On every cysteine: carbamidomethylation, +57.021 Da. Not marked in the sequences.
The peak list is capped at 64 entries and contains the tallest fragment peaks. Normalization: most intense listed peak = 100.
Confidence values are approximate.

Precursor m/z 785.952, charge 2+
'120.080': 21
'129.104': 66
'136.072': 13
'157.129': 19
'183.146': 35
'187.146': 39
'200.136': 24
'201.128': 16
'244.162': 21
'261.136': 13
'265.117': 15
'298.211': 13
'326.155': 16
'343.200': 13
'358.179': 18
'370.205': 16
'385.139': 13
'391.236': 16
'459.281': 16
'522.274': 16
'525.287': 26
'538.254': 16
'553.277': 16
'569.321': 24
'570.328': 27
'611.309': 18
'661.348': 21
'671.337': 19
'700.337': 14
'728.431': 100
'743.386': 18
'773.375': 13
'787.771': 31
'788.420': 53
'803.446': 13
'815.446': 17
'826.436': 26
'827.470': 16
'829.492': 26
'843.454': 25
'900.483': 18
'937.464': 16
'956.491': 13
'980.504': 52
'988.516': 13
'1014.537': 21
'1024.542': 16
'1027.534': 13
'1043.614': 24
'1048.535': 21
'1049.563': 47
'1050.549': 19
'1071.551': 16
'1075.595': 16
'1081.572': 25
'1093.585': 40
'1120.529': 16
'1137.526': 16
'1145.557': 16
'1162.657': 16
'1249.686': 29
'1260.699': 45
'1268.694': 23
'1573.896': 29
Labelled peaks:
m/z 120.08: F immonium
m/z 728.43: b6
m/z 826.44: b7-NH3
m/z 843.45: b7
m/z 900.48: b8
m/z 1093.59: b10-NH3
m/z 1268.69: b12
Proposed sequence: KFEILPDGLPSARK - 45%; or SRPSSRAIYLHRK - 10%; or anything else - 45%
Neutral mass: 1569.889 Da

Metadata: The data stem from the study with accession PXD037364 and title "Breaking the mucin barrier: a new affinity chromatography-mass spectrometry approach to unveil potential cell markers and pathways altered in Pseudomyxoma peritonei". The study covers Homo sapiens and Trypanosoma cruzi cruzi. Digested with trypsin. MS/MS acquired on TripleTOF 6600.